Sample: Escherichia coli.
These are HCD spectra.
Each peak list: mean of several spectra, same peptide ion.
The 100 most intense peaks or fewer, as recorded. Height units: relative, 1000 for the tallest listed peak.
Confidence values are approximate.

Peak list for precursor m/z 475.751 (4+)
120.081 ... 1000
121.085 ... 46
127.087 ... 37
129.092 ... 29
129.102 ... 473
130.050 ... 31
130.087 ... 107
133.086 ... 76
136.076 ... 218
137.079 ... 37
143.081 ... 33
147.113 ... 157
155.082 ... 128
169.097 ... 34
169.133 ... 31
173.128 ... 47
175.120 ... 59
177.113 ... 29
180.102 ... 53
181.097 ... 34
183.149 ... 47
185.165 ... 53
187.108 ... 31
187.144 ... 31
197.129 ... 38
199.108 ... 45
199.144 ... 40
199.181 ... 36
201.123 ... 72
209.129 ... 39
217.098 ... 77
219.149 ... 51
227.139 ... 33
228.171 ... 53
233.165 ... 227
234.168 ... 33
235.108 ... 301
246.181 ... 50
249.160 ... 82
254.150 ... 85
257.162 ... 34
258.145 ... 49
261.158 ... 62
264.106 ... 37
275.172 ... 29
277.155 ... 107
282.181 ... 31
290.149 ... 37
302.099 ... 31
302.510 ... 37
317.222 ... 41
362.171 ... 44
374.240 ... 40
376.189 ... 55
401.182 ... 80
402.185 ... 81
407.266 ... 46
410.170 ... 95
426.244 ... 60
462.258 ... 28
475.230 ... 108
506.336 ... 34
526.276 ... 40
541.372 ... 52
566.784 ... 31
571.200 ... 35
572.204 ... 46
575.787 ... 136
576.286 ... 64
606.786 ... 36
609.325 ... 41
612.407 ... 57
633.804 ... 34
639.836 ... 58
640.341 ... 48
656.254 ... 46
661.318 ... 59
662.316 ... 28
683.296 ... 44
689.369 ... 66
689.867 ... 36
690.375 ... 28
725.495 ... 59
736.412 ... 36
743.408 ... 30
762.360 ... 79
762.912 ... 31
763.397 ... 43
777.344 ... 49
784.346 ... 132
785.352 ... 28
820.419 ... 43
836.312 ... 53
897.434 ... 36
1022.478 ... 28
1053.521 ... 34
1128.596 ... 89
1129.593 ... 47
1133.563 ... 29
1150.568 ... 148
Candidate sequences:
#1 IFDFVKPGVITGDDVQK + a sodium ion in place of a proton (+21.982 Da) (site open) (confidence 99%)
Protein: Fructose-bisphosphate aldolase class 2 (fbaA, P0AB71)
Species: Escherichia coli
Interpreted peaks: 147.113: y1; 275.172: y2; 374.240: y3; 683.296: y6; 784.346: y7; 897.434: y8; 1053.521: y10; 1150.568: y11; 575.787: y11(2+); 639.836: y12(2+); 689.369: y13(2+); 762.912: y14(2+); 820.419: y15(2+); 261.158: b2; 376.189: b3; 129.102: y1-H2O; 130.087: y1-NH3; 257.162: y2-H2O; 258.145: y2-NH3; 566.784: y11-H2O(2+); 233.165: a2; 254.150: int. PGV; 362.171: int. DFV; 410.170: int. FDF; 120.081: imm(F); 121.085: imm(F) M+1; 234.168: a2 M+1; 576.286: y11(2+) M+1; 640.341: y12(2+) M+1; 689.867: y13(2+) M+1; 690.375: y13(2+) M+2; 785.352: y7 M+1